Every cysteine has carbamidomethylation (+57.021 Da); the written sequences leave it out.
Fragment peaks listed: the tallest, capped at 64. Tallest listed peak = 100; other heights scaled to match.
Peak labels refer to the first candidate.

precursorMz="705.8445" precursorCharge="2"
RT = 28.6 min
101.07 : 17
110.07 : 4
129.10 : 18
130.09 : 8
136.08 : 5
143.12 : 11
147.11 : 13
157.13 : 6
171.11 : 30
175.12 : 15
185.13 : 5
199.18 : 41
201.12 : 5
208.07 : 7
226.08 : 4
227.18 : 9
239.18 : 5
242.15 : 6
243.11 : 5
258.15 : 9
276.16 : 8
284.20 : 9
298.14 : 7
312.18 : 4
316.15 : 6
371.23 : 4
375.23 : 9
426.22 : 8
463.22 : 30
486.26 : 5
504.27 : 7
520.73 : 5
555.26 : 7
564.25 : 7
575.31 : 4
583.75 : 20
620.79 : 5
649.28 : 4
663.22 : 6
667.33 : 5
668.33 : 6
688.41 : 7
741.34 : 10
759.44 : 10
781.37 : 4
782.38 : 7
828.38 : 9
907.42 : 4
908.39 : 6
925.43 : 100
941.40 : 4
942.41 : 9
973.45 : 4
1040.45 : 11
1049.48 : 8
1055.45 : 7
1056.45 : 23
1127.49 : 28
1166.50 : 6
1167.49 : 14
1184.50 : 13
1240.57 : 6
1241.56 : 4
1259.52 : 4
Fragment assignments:
- y1+, 175.12
- y2+, 312.18
- y3+, 426.22
- y4+, 555.26
- y5+, 741.34
- y6+, 828.38
- y7+, 925.43
- y7++, 463.22
- y8+, 1040.45
- y8++, 520.73
- y9+, 1127.49
- y9++, 564.25
- y10+, 1240.57
- y10++, 620.79
- b2+, 171.11
- b3+, 284.20
- b4+, 371.23
- b5+, 486.26
- y7-H2O+, 907.42
- a2+, 143.12
- int. AI-CO, 157.13
- int. AI, 185.13
- int. IS, 201.12
- int. ISD-H2O, 298.14
- int. ISD, 316.15
- H immonium, 110.07
ID: VAISDPSWENHR, 99%
Mods: none
Chemical formula: C61H91N19O20
Theoretical neutral mass: 1409.6688 Da
Explained intensity: 49%
Cleavages seen: 10 of 11
Precursor neutral mass: 1409.674 Da
Residues whose order the peaks leave open: V1-A2

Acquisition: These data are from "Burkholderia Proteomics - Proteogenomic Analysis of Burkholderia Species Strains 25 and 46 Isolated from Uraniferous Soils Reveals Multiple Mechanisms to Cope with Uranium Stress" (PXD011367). The sample material stems from Burkholderia sp. H5.7(2011). Sample details: strain: SRS-46; genome: SAMN08567954; material: cells; treatment: untreated (no uranium); dose: 0 µM uranium; time: 1 day; medium: 4 M medium with 0.04% yeast extract. For digestion, trypsin was used. Measured on Q Exactive.